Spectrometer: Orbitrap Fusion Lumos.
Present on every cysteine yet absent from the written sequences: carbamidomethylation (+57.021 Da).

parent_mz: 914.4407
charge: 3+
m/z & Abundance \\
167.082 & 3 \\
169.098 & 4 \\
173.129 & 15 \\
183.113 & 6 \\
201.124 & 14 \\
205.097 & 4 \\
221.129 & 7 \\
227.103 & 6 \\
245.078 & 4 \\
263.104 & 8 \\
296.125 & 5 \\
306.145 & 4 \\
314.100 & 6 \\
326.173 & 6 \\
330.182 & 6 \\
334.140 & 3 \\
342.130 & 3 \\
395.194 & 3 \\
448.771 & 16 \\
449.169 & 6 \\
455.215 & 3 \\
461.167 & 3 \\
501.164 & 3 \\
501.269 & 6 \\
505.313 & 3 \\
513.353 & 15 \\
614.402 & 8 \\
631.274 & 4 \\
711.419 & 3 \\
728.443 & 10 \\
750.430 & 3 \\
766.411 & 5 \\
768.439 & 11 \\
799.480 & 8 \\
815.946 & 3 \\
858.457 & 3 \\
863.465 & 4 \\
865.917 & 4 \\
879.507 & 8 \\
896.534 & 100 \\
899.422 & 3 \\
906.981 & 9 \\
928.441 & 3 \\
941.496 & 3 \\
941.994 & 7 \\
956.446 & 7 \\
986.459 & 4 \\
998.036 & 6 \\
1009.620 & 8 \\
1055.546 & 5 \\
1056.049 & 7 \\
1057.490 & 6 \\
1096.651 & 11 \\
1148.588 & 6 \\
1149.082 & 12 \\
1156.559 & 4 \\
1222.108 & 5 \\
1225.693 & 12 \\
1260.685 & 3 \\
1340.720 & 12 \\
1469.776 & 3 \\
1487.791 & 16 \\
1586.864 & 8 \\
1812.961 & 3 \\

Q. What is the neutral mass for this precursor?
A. Taking the proton mass 1.00728 off the m/z and then multiplying by 3 gives 2740.300 Da.

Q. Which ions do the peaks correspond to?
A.
  513.353 y4
  614.402 y5
  728.443 y6
  799.480 y7
  896.534 y8
  448.771 y8²⁺
  1009.620 y9
  505.313 y9²⁺
  1096.651 y10
  1225.693 y11
  1340.720 y12
  1487.791 y13
  1586.864 y14
  858.457 y15²⁺
  1812.961 y16
  906.981 y16²⁺
  201.124 b2
  711.419 y6-NH3
  879.507 y8-NH3
  1469.776 y13-H2O
  941.496 y17-H3PO4²⁺
  998.036 y18-H3PO4²⁺
  1055.546 y19-H3PO4²⁺
  1148.588 y21-H3PO4²⁺
  1222.108 y22-H3PO4²⁺
  183.113 b2-H2O
  330.182 b3-H2O
  631.274 b6-H2O
  928.441 b9-H3PO4
  1057.490 b10-H3PO4
  1156.559 b11-H3PO4
  173.129 a2
  169.098 int. PA
  205.097 int. FG
  227.103 int. PE
  245.078 int. ED
  263.104 int. FD
  306.145 int. TFG
  326.173 int. PEV
  334.140 int. FGE
  449.169 int. FGED
  941.994 y17-H3PO4²⁺ iso1
  1056.049 y19-H3PO4²⁺ iso1
  1149.082 y21-H3PO4²⁺ iso1

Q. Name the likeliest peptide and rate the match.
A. VTFGEDLS(ph)PEVFDESLPANTPLRK
Certainty: 99%

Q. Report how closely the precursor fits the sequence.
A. Theoretical m/z = 914.4405, thus error = +0.2 ppm.